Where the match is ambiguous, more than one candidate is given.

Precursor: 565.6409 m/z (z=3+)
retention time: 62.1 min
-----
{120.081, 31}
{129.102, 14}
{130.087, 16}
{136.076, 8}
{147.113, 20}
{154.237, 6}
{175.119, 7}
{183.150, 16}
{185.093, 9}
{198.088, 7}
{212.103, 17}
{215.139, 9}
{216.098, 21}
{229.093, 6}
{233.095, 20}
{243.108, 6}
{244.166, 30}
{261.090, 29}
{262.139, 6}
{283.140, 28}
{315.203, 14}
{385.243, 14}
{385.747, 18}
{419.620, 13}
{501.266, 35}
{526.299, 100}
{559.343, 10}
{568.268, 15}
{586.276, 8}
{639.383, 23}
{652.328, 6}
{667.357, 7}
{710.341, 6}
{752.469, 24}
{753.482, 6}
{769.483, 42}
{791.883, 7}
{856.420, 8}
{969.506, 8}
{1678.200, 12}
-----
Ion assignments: 526.299: y5, 244.166: y2, 283.140: internal-PNA, 752.469: y7, 639.383: y6, 147.113: y1, 130.087: y1-NH3, 568.268: b5-H2O, 129.102: y1-H2O, 315.203: y3, 710.341: b7-H2O
Leading candidate: ETLNQAASQLLPNAPK (90%)
Calculated mass: 1693.8999 Da | Intensity explained: 42% | Bond coverage: 6 of 15 | Residues the ladder does not order: E1-Q9, P12-N13

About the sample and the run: Sample from Drosophila melanogaster. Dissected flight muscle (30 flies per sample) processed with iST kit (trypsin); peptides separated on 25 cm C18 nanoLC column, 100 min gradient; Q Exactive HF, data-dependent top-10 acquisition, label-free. The sample: material: flight muscle. The digest was prepared with trypsin. Run on Q Exactive HF, fragmented with HCD.